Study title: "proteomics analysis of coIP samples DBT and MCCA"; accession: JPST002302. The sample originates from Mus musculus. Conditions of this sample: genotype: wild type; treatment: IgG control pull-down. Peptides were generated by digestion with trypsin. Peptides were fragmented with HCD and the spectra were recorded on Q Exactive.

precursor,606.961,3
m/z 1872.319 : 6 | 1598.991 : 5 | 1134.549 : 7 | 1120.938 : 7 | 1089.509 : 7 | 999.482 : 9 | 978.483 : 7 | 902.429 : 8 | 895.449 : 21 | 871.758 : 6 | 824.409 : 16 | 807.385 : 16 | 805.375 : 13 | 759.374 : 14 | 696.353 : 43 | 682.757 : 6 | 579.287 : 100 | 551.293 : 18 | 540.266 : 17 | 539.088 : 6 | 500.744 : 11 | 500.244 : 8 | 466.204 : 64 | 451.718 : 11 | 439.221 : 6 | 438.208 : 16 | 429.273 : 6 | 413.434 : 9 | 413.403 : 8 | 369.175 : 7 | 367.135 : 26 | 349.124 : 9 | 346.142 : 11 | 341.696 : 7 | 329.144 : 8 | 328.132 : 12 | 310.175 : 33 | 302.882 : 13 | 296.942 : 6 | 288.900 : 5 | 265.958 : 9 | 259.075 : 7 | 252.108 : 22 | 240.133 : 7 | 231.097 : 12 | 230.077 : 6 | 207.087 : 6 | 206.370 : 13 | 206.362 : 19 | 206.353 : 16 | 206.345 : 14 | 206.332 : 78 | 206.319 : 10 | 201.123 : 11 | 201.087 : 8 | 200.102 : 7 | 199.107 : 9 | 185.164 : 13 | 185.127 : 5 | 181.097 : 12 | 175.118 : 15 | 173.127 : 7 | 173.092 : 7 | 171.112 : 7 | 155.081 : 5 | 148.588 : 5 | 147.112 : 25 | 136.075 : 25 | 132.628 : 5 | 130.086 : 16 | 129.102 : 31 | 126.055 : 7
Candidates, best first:
- HNDVIPTM[+15.9949]AQGVTEYK (99%)
Chemical formula: C78H123N21O27S; Intensity explained: 60%; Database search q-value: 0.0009; Protein: [Pyruvate dehydrogenase (acetyl-transferring)] kinase isozyme 1, mitochondrial (Pdk1, Q8BFP9); Protein's organism: Mus musculus; Precursor neutral mass: 1817.861 Da
Peak annotations:
147.11	y_1
310.18	y_2
439.22	y_3
540.27	y_4
696.35	y_6
824.41	y_7
895.45	y_8
252.11	b_2
367.14	b_3
466.20	b_4
579.29	b_5
129.10	y_1-H2O
130.09	y_1-NH3
807.39	y_7-NH3
978.48	y_9-CH4SO
349.12	b_3-H2O
759.37	b_7-H2O
438.21	a_4
551.29	a_5
171.11	internal PT-CO
173.13	internal VT-CO
181.10	internal PT-H2O
199.11	internal PT
200.10	internal AQ
201.12	internal VT
230.08	internal ND
231.10	internal TE
328.13	internal PTM[+15.9949]-H2O
329.14	internal NDV
346.14	internal PTM[+15.9949]
136.08	imm(Y)